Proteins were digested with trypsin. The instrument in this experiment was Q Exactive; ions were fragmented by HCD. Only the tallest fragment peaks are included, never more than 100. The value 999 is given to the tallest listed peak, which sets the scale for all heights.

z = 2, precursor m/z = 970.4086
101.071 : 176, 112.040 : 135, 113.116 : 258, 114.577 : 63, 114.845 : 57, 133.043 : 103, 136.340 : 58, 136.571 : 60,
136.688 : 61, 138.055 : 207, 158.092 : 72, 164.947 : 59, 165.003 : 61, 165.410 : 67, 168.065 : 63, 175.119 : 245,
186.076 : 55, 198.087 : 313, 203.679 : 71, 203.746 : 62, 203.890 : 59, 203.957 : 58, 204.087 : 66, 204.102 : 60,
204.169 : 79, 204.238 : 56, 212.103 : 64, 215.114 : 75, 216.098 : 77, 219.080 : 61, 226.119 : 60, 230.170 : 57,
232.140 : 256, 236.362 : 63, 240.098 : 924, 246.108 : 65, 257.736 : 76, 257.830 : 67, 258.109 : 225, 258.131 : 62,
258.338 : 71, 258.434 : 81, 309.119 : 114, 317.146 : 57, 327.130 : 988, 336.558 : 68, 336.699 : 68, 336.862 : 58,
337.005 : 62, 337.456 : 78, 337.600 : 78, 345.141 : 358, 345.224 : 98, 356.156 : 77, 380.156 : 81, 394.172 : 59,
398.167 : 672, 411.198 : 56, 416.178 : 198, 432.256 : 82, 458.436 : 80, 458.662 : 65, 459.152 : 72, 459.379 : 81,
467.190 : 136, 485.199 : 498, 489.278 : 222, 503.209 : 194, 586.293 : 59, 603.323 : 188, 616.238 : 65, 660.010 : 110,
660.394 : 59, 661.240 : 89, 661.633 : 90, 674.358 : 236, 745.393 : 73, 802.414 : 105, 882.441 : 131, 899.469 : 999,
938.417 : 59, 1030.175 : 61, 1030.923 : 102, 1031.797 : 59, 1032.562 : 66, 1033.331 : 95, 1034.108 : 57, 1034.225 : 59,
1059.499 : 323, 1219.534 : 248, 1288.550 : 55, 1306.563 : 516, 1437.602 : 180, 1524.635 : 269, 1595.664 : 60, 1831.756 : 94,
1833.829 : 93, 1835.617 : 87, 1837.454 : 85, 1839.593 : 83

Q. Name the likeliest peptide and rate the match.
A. [Acetyl]-SQSASMSC[Carbamidomethyl]C[Carbamidomethyl]PGAANGSLGR
Conf.: secure, 99%

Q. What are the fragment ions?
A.
  175.119 y1
  232.140 y2
  345.224 y3
  432.256 y4
  489.278 y5
  603.323 y6
  674.358 y7
  745.393 y8
  802.414 y9
  899.469 y10
  1059.499 y11
  1219.534 y12
  1306.563 y13
  1437.602 y14
  1524.635 y15
  1595.664 y16
  258.109 b2
  345.141 b3
  416.178 b4
  503.209 b5
  158.092 y1-NH3
  215.114 y2-NH3
  586.293 y6-NH3
  882.441 y10-NH3
  1288.550 y13-H2O
  240.098 b2-H2O
  327.130 b3-H2O
  398.167 b4-H2O
  485.199 b5-H2O
  616.238 b6-H2O
  317.146 a3
  198.087 internal QS-H2O
  216.098 internal QS
  219.080 internal SM
  226.119 internal PGA
  246.108 internal SAS
  411.198 internal PGAAN
  101.071 immonium Q
  133.043 immonium C(cam)

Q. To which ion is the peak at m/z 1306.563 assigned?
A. The peak at m/z 1306.563 is y13: the last 13 residues (SCCPGAANGSLGR), charge 1+.

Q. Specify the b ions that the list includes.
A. b2, b3, b4 and b5.

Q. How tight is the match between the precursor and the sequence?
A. A theoretical m/z of 970.4064 puts the error at +2.3 ppm.

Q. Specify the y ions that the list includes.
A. y1, y2, y3, y4, y5, y6, y7, y8, y9, y10, y11, y12, y13, y14, y15 and y16.